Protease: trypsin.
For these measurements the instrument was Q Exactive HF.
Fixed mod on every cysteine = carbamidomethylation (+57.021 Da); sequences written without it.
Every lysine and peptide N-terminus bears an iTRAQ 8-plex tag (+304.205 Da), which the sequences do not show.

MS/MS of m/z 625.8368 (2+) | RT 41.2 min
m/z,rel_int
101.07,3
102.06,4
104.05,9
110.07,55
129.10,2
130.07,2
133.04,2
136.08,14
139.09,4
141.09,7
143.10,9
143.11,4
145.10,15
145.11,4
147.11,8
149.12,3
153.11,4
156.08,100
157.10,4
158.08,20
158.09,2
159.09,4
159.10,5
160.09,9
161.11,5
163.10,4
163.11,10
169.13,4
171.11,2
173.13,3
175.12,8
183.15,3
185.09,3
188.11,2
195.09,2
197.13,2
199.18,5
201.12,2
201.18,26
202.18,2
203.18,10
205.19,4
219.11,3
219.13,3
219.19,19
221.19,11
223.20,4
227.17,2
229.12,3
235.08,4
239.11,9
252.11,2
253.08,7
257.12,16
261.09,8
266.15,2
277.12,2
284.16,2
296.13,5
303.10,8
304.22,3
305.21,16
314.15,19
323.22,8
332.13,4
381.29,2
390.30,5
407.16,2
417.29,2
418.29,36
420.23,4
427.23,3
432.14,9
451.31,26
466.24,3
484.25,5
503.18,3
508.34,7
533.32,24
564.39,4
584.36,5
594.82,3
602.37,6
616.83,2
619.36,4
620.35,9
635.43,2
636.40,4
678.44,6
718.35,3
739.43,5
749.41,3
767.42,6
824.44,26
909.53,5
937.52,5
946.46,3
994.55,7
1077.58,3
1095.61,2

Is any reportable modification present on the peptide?
The answer is no.

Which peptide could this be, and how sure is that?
{"IDSFGIGTH": "secure"}

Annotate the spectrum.
110.07  immonium H
156.08  y1
171.11  int GI
239.11  y2-H2O
257.12  y2
296.13  y3-H2O
305.21  tag ion
314.15  y3
390.30  a1
418.29  b1
427.23  y4
466.24  y5-H2O
484.25  y5
533.32  b2
616.83  precursor-H2O++
620.35  b3
718.35  y7
739.43  a4
749.41  b4-H2O
767.42  b4
824.44  b5
909.53  a6
937.52  b6
994.55  b7
1077.58  b8-H2O